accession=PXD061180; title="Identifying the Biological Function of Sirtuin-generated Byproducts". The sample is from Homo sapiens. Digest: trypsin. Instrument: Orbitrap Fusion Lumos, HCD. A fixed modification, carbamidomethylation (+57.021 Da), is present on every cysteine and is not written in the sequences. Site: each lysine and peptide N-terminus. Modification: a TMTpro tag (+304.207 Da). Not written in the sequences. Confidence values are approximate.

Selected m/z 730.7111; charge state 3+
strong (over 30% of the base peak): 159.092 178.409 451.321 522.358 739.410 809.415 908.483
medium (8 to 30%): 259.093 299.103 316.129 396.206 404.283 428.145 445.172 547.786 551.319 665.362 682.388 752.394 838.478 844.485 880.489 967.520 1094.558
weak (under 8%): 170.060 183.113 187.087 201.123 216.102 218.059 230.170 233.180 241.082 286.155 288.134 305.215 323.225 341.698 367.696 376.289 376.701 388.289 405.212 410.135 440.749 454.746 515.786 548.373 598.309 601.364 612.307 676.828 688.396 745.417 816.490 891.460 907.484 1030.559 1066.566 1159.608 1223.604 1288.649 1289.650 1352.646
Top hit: VM[+15.9949]NSGVWEEVGCAK [99%]
Mods: oxidation on M2
Formula: C82[13C]14H154N20[15N]4O29S2
Calculated mass: 2189.1106 Da
Precursor error: +0.4 ppm
Bonds covered: 13 of 13
Protein match: Proteasome assembly chaperone 1 (PSMG1, O95456)
Protein positions: 87-100
Fragment annotation:
* 451.321 = y1
* 522.358 = y2
* 682.388 = y3
* 341.698 = y3^2
* 739.410 = y4
* 838.478 = y5
* 967.520 = y6
* 404.283 = b1
* 551.319 = b2
* 665.362 = b3
* 752.394 = b4
* 809.415 = b5
* 908.483 = b6
* 1094.558 = b7
* 1223.604 = b8
* 1352.646 = b9
* 601.364 = b3-CH4SO
* 688.396 = b4-CH4SO
* 745.417 = b5-CH4SO
* 844.485 = b6-CH4SO
* 891.460 = b6-NH3
* 1030.559 = b7-CH4SO
* 1159.608 = b8-CH4SO
* 1288.649 = b9-CH4SO
* 376.289 = a1
* 880.489 = a6
* 1066.566 = a7
* 218.059 = int(GC)
* 241.082 = int(EE-H2O)
* 259.093 = int(EE)
* 286.155 = int(VW)
* 288.134 = int(WE-CO)
* 316.129 = int(WE)
* 445.172 = int(WEE)
* 159.092 = imm W
* 305.215 = whole tag
* 1289.650 = b9-CH4SO 13C